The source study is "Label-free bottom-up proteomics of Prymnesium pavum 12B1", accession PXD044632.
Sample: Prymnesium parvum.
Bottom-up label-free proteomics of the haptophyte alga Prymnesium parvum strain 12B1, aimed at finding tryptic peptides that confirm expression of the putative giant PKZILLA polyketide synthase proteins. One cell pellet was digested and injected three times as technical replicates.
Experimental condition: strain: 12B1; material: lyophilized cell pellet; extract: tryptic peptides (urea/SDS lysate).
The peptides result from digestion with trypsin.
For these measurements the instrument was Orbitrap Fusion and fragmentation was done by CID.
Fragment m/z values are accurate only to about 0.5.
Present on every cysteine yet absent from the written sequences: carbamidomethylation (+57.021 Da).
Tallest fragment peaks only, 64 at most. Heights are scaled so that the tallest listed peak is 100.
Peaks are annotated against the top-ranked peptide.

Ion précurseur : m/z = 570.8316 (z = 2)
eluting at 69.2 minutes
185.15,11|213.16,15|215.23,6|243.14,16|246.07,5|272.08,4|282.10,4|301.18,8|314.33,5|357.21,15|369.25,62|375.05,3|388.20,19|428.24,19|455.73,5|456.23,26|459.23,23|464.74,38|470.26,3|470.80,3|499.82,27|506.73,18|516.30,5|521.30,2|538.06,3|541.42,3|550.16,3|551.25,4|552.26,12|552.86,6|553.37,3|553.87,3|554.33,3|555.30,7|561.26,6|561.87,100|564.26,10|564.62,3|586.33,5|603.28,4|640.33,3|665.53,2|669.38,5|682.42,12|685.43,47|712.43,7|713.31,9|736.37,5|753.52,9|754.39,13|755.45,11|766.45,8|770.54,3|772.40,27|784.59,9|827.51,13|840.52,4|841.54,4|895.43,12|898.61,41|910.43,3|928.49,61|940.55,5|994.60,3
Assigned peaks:
y3+ +GPK: 301.18
y4+ +S: 388.20
y5+ +A: 459.23
y7+ +LL: 685.43
y8+ +V: 784.59
y9+ +N: 898.61
b2+ +LE: 243.14
b3+ +N: 357.21
b4+ +V: 456.23
b6+ +LL: 682.42
b7+ +A: 753.52
b8+ +S: 840.52
b10+ +GP: 994.60
y6-NH3+: 555.30
y8-H2O+: 766.45
b5-H2O+: 551.25
b5-NH3+: 552.26
b7-NH3+: 736.37
a2+: 215.23
a4+: 428.24
prec-H2O++: 561.87
Proposed peptides:
#1 LENVLLASGPK (99%)
Mass error: -5.6 ppm | Bonds covered: 7 of 10 | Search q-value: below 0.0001 | Protein: Protein kinase domain-containing protein (AB1Y20_013284, A0AB34IL67) | Species: Prymnesium parvum | Measured neutral mass: 1139.649 Da